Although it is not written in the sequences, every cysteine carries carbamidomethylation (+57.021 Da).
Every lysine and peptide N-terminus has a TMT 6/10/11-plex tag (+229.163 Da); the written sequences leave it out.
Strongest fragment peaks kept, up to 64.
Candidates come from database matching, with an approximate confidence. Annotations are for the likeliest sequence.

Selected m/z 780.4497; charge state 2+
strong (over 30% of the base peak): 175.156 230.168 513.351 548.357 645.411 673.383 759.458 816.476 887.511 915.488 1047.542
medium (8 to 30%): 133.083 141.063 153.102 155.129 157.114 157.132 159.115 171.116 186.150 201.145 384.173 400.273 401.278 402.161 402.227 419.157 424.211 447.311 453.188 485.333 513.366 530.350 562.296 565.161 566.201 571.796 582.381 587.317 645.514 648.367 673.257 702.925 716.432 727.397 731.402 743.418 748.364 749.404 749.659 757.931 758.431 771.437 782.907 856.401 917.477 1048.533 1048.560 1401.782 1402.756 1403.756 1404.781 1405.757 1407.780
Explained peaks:
645.411	y4
230.168	whole tag
887.511	y7
816.476	y6
915.488	b7
1047.542	y8
673.383	b4
548.357	y3
759.458	y5
447.311	y2
530.350	y3-H2O
400.273	b2
Possible peptides:
1) GIICAGNPTAK: very strong, 99%
Modifications: only the fixed ones; Error: -3.7 ppm; Explained intensity: 40%; Backbone bonds with an ion: 8 of 10; Observed mass: 1558.885 Da

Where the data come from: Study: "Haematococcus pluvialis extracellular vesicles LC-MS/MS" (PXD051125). EVs isolated from culture medium; proteins extracted with an exosome protein kit, reduced with DTT, alkylated with iodoacetamide, trypsin digested, C18 desalted, TMT labelled, HPLC fractionated, LC-MS/MS, MaxQuant. The enzyme used for digestion was trypsin.